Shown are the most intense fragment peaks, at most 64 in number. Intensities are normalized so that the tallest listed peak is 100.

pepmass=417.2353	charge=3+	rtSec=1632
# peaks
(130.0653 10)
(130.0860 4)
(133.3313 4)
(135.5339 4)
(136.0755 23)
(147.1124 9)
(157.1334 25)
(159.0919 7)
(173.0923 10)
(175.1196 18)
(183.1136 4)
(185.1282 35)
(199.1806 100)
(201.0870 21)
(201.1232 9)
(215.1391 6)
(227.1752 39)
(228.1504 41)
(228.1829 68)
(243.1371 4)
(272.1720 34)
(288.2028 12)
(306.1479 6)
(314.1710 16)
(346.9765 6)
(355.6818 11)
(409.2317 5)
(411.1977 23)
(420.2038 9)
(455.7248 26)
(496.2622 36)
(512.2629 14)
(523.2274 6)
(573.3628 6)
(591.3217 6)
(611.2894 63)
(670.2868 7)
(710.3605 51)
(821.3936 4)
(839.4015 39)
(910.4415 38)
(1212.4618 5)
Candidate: LLLAEVDSHPR - 99%
Modified residues: none; Molecular formula: C55H92N16O17; Mass error: +1.1 ppm; Backbone bonds with an ion: 9 of 10; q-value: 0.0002; Measured neutral mass: 1248.684 Da
Labelled peaks: internal LA-CO = 157.1334 | internal AE-CO = 173.0923 | y1+ = 175.1196 | internal LA = 185.1282 | a2+ = 199.1806 | internal AE = 201.0870 | b2+ = 227.1752 | y2+ = 272.1720 | y5++ = 306.1479 | internal LAE = 314.1710 | y6++ = 355.6818 | y3+ = 409.2317 | y7-H2O++ = 411.1977 | y7++ = 420.2038 | y8++ = 455.7248 | y4+ = 496.2622 | y9++ = 512.2629 | y5+ = 611.2894 | y6+ = 710.3605 | y7-H2O+ = 821.3936 | y7+ = 839.4015 | y8+ = 910.4415

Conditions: The sample was obtained from Equus caballus. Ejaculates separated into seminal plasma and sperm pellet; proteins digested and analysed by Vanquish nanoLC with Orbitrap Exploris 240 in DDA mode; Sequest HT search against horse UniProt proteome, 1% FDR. For digestion, trypsin was used. The data were collected using HCD fragmentation.